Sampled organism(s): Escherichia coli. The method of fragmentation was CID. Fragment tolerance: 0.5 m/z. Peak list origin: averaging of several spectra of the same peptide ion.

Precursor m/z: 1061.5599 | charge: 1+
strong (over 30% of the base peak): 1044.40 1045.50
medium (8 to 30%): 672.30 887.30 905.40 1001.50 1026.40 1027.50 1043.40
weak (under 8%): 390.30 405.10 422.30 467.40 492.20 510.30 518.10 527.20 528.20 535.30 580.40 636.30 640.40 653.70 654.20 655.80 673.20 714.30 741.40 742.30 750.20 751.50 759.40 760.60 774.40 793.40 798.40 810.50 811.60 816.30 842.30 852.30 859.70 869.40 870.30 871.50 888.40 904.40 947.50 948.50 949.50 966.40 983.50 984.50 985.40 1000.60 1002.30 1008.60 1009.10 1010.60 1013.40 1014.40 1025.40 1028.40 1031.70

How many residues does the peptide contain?
It has 10 residues.

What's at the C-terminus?
That is arginine (R).

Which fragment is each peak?
672.30 (b6); 673.20 (b6 M+1); 741.40 (b7-H2O); 798.40 (b8-H2O); 887.30 (b9); 888.40 (b9 M+1); 1043.40 (prec-H2O)

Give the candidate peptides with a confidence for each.
NHGLLHSGAR, almost certain

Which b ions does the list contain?
b6 and b9.